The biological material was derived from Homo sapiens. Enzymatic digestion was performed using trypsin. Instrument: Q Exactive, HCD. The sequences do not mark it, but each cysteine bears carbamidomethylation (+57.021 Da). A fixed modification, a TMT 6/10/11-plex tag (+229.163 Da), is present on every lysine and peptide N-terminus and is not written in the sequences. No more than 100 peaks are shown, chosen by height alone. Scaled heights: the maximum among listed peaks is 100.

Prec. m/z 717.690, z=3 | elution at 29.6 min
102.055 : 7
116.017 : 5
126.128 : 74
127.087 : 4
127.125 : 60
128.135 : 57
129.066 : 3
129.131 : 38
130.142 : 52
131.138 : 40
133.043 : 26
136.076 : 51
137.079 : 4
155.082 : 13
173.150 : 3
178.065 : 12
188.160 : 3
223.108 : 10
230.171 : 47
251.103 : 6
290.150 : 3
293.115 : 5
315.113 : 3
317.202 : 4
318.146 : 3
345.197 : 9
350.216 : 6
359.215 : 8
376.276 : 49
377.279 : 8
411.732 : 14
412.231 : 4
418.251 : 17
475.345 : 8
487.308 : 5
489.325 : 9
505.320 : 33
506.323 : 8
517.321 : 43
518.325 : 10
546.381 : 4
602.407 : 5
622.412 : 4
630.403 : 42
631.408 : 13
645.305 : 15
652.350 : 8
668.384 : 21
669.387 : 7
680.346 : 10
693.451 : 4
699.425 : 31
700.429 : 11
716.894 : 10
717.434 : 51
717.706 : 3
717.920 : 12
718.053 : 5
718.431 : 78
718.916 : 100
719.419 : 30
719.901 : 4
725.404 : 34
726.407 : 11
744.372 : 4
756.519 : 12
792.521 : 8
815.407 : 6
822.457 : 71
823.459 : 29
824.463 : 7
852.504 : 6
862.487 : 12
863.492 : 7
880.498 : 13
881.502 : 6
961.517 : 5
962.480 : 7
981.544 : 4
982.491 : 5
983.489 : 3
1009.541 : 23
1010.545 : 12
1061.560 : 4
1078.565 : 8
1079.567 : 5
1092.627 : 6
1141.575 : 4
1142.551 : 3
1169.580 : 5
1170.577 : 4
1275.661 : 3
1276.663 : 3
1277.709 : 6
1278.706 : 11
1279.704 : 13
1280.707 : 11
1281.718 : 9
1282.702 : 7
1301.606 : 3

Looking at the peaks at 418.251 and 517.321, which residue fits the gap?
A gap of 99.070 fits valine (V), residue mass 99.068.

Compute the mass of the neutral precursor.
Mass (neutral) 2150.048 Da, computed as (m/z − 1.00728) × 3.

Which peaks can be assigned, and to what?
102.055 -> Imm-E | 126.128 -> tag reporter | 127.087 -> int. PG-CO | 127.125 -> tag reporter | 128.135 -> tag reporter | 129.131 -> tag reporter | 130.142 -> tag reporter | 131.138 -> tag reporter | 133.043 -> Imm-C(cam) | 136.076 -> Imm-Y | 137.079 -> Imm-Y iso1 | 155.082 -> int. PG | 223.108 -> int. SY-CO | 230.171 -> intact tag | 251.103 -> int. SY | 293.115 -> int. YE | 315.113 -> int. CPG | 317.202 -> b1 | 318.146 -> int. PGY | 376.276 -> y1 | 377.279 -> y1 iso1 | 411.732 -> y5^2 | 412.231 -> y5^2 iso1 | 418.251 -> b2 | 487.308 -> y2-H2O | 489.325 -> a3 | 505.320 -> y2 | 506.323 -> y2 iso1 | 517.321 -> b3 | 518.325 -> b3 iso1 | 602.407 -> a4 | 630.403 -> b4 | 631.408 -> b4 iso1 | 668.384 -> y3 | 669.387 -> y3 iso1 | 699.425 -> b5-H2O | 700.429 -> b5-H2O iso1 | 725.404 -> y4 | 726.407 -> y4 iso1 | 822.457 -> y5 | 823.459 -> y5 iso1 | 824.463 -> y5 iso2 | 852.504 -> a6 | 862.487 -> b6-H2O | 863.492 -> b6-H2O iso1 | 880.498 -> b6 | 881.502 -> b6 iso1 | 981.544 -> a7 | 982.491 -> y6 | 983.489 -> y6 iso1 | 1009.541 -> b7 | 1010.545 -> b7 iso1 | 1141.575 -> a8 | 1169.580 -> b8 | 1170.577 -> b8 iso1

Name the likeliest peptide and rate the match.
1. STVISYECCPGYEK (0.99)

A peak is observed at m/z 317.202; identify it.
That peak, m/z 317.202, is b1: the first residue (S), charge 1+.